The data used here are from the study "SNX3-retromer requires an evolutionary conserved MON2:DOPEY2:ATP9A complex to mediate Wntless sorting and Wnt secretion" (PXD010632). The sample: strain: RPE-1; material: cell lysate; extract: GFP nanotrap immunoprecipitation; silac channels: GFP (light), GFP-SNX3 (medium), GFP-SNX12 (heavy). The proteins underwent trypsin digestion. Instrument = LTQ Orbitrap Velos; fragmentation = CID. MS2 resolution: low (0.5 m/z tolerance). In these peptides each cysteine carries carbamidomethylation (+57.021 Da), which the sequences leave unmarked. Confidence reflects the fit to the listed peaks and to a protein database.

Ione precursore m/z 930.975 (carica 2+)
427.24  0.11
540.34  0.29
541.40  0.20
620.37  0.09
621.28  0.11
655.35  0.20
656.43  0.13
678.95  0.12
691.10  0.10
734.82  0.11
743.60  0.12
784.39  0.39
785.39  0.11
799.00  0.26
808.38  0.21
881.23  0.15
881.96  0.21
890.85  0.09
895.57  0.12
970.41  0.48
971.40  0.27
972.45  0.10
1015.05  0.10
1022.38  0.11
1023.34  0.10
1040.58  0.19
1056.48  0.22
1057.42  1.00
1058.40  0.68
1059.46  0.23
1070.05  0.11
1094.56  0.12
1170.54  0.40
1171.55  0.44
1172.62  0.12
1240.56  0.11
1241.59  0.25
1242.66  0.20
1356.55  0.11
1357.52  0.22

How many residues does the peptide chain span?
Number of residues: 15.

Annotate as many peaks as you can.
m/z 540.34: y4
m/z 655.35: y5 +D
m/z 784.39: y6 +E
m/z 970.41: y7 +W
m/z 1057.42: y8 +S
m/z 1170.54: y9 +L
m/z 1241.59: y10 +A
m/z 621.28: y10^2+
m/z 1356.55: y11 +D
m/z 678.95: y11^2+
m/z 691.10: b6
m/z 799.00: y13-H2O^2+
m/z 785.39: y6 isotope
m/z 971.40: y7 isotope
m/z 1058.40: y8 isotope
m/z 1242.66: y10 isotope

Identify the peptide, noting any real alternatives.
VFEEDALSWEDK[+4.0251]LNR[+6.0201]
Conf.: very strong

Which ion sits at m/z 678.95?
That's y11^2+ at m/z 678.95, in other words the last 11 residues (DALSWEDKLNR), charge 2+.

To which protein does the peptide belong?
Cytoplasmic dynein 1 heavy chain 1 (DYNC1H1, Q14204), residues 1515 to 1529.

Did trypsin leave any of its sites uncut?
The peptide contains none.